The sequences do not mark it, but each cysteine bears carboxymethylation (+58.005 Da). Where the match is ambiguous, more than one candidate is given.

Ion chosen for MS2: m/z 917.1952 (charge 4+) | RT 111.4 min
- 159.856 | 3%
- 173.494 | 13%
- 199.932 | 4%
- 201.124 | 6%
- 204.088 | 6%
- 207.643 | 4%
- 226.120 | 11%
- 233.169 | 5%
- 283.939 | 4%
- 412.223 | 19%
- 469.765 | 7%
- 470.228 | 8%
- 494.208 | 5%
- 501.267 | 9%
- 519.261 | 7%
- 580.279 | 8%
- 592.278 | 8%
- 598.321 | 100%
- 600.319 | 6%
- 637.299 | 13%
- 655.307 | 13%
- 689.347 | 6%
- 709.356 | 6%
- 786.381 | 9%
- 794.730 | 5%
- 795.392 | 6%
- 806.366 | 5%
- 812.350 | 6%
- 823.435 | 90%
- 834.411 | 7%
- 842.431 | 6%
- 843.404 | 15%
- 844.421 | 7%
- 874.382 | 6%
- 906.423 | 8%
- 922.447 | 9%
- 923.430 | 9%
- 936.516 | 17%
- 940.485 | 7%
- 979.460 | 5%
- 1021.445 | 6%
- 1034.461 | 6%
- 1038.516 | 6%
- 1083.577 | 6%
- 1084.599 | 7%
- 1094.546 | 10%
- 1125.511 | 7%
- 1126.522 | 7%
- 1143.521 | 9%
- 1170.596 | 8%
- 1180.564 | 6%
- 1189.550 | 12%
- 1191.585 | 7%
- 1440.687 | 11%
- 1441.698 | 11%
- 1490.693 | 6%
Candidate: unidentified

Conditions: The material is from Sus scrofa. Experimental condition: material: vocal fold; treatment: decellularized. Proteolytic enzyme: trypsin. Source instrument: Orbitrap Fusion.